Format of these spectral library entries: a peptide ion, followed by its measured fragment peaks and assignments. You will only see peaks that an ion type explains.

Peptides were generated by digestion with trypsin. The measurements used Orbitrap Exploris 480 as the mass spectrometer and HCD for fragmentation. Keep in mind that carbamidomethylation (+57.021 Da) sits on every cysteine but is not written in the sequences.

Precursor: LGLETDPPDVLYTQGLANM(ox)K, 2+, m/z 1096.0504
147.113 <9> y_1
171.112 <12> b_2
243.133 <15> internal LE
284.196 <16> b_3
300.154 <9> internal GLE
385.242 <12> a_4
408.190 <9> y_3
409.206 <8> internal PPDV
413.237 <17> b_4
479.229 <10> y_4
514.292 <11> b_5
611.304 <23> b_6-18
629.314 <54> b_6
649.332 <15> y_6
749.895 <10> y_14-64(2+)
781.893 <46> y_14(2+)
878.438 <19> y_8
1041.498 <22> y_9
1150.606 <10> b_11
1154.594 <18> y_10
1465.735 <18> y_13
1498.788 <28> y_14-64
1545.748 <8> y_14-17
1562.785 <100> y_14
Estimated probability: 0.99

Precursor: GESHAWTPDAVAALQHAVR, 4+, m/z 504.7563
101.071 <48> Imm-Q
102.055 <37> Imm-E
175.119 <58> y_1
284.124 <57> internal PDA
433.254 <100> y_8(2+)
474.269 <34> y_9-17(2+)
482.204 <39> b_5
482.284 <53> y_4
518.307 <33> y_10(2+)
610.343 <56> y_5
624.351 <39> y_12(2+)
668.281 <34> b_6
723.432 <48> y_6
769.326 <61> b_7
794.462 <55> y_7
865.501 <99> y_8
Estimated probability: 0.99

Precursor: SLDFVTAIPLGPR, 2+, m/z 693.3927
120.081 <8> Imm-F
173.128 <28> a_2
201.123 <21> b_2
219.148 <3> internal FV-28
229.118 <2> internal LD
235.107 <9> internal DF-28
247.144 <3> internal FV
263.102 <10> internal DF
272.169 <2> y_2
316.150 <46> b_3
329.191 <3> y_3
362.171 <4> internal DFV
435.223 <11> a_4
445.209 <4> b_4-18
463.219 <16> b_4
522.303 <3> y_5-17
534.293 <4> a_5
539.329 <49> y_5
544.274 <4> b_5-18
562.286 <4> b_5
645.320 <2> b_6-18
652.414 <22> y_6
663.338 <2> b_6
716.361 <4> b_7-18
723.452 <27> y_7
734.367 <2> b_7
824.498 <100> y_8
923.567 <37> y_9
1070.636 <11> y_10
1185.664 <15> y_11
Estimated probability: 0.99